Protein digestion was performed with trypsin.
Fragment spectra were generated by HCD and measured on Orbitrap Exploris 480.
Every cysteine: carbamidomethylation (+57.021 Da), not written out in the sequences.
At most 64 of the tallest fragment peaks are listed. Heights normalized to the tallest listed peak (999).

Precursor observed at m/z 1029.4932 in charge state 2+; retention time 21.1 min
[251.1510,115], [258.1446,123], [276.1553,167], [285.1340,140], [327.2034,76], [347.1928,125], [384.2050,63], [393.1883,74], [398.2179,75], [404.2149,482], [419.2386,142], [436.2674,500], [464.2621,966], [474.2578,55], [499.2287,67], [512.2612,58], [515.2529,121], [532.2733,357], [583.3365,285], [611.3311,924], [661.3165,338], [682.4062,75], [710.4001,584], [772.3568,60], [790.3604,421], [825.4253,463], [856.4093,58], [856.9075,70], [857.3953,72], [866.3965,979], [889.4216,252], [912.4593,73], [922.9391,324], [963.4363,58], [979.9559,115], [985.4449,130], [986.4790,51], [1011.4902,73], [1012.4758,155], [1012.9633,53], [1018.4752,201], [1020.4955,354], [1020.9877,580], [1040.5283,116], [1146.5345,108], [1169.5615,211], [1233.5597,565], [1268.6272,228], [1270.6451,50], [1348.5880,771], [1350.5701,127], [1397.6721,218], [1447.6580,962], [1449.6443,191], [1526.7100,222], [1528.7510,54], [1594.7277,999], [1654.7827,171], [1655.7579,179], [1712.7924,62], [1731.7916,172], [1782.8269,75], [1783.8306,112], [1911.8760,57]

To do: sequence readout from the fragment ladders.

Converting the precursor at m/z 1029.4932 (2+) to neutral mass gives 2056.972 Da.

Reading from the C-terminal end, the y series starts at water plus a proton (19.018):
y2 276.1553: +257.1375 = possibly E + K, or R + T (order not shown)
y3 347.1928: +71.0375 = A
y4 404.2149: +57.0221 = G
y5 532.2733: +128.0584 = Q
y6 661.3165: +129.0432 = E
y7 790.3604: +129.0439 = E
y8 889.4216: +99.0612 = V
y9 1018.4752: +129.0536 = E
y10 1146.5345: +128.0593 = Q
y11 1233.5597: +87.0252 = S
y12 1348.5880: +115.0283 = D
y13 1447.6580: +99.0700 = V
y14 1594.7277: +147.0697 = F
y15 1731.7916: +137.0639 = H
Remaining mass between the last y ion and MH+: 326.19 = a gap, left open

The b series is read from the N-terminus and starts from a proton (1.007):
b(n) 327.2034: +326.1961 = a gap, left open
b(n) 464.2621: +137.0587 = H
b(n) 611.3311: +147.0690 = F
b(n) 710.4001: +99.0690 = V
b(n) 825.4253: +115.0252 = D
b(n) 912.4593: +87.0340 = S
b(n) 1169.5615: +257.1022 = possibly A + W, or C(+57.02) + P, or E + Q (order not shown)
b(n) 1268.6272: +99.0657 = V
b(n) 1397.6721: +129.0449 = E
b(n) 1526.7100: +129.0379 = E
b(n) 1654.7827: +128.0727 = Q
b(n) 1782.8269: +128.0442 = possibly Q, or A + G (order not shown)
b(n) 1911.8760: +129.0491 = E
Gap from the last b ion to MH+ - H2O: 128.09 = K

Reading, N- to C-terminus: (326.1961 Da)HFVDSQEVEEQGAEK (unresolved stretches are given as masses).

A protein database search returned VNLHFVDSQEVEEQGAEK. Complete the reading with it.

The gap of 326.1961 is VNL, calculated 326.195.
Total: 2056.970 Da calculated, 2056.972 Da from the precursor.

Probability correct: 0.99
Peak labels:
* 276.1553 = y2
* 347.1928 = y3
* 404.2149 = y4
* 532.2733 = y5
* 661.3165 = y6
* 790.3604 = y7
* 889.4216 = y8
* 1018.4752 = y9
* 1146.5345 = y10
* 1233.5597 = y11
* 1348.5880 = y12
* 1447.6580 = y13
* 1594.7277 = y14
* 1731.7916 = y15
* 866.3965 = y15++
* 922.9391 = y16++
* 979.9559 = y17++
* 327.2034 = b3
* 464.2621 = b4
* 611.3311 = b5
* 710.4001 = b6
* 825.4253 = b7
* 912.4593 = b8
* 1169.5615 = b10
* 1268.6272 = b11
* 1397.6721 = b12
* 1526.7100 = b13
* 1654.7827 = b14
* 856.4093 = b15++
* 1782.8269 = b16
* 1911.8760 = b17
* 258.1446 = y2-H2O
* 857.3953 = y15-H2O++
* 436.2674 = a4
* 583.3365 = a5
* 682.4062 = a6
* 1020.4955 = parent-H2O++
* 1020.9877 = parent-NH3++
* 251.1510 = LH internal
* 285.1340 = HF internal
* 384.2050 = HFV internal
* 398.2179 = LHF internal
* 499.2287 = HFVD internal
* 512.2612 = NLHF internal
* 856.9075 = b15++ iso1
* 1783.8306 = b16 iso1